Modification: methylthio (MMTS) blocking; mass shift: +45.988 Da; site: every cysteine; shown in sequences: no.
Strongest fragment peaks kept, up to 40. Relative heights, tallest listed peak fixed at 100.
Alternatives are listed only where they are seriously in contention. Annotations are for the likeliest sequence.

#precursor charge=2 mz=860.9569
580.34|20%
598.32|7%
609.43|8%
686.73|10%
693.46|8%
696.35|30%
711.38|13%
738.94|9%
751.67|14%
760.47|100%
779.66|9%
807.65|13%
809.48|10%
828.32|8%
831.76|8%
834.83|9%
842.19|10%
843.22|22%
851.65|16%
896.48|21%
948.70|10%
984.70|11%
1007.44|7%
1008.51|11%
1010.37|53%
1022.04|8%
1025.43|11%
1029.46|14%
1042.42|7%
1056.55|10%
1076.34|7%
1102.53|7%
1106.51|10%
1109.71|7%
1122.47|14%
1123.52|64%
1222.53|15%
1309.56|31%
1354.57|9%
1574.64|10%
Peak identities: y(5) at 609.43, y(6) +S at 696.35, y(7) +L at 809.48, y(8) +S at 896.48, y(9) +N at 1010.37, y(10) +I at 1123.52, y(11) +V at 1222.53, y(12) +S at 1309.56, y(14)^2 +PI at 760.47, b(6) at 598.32, b(7) +I at 711.38, b(10) +NSL at 1025.43, b(13) +SEL at 1354.57, b(15) +GY at 1574.64, y(10)-NH3 at 1106.51, b(6)-H2O at 580.34, b(7)-H2O at 693.46, b(10)-H2O at 1007.44, b(10)-NH3 at 1008.51, precursor-H2O^2 at 851.65
Candidate peptides:
- SNPISVINSLSELGYK | 0.99
Modified residues: none
Formula: C76H125N19O26
Calculated monoisotopic mass: 1719.9043 Da
Precursor error: -2.9 ppm
Matched intensity: 69%
Bond coverage: 11 of 15
Organism: Bemisia tabaci

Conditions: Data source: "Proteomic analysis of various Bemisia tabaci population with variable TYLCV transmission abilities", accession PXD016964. The sample originates from Bemisia tabaci. Conditions of this sample: material: whole adult insects; medium: cotton seedlings. Proteins were proteolysed with trypsin. Data were collected on LTQ Orbitrap Velos. Fragments were measured at unit resolution, so match them within 0.5 m/z.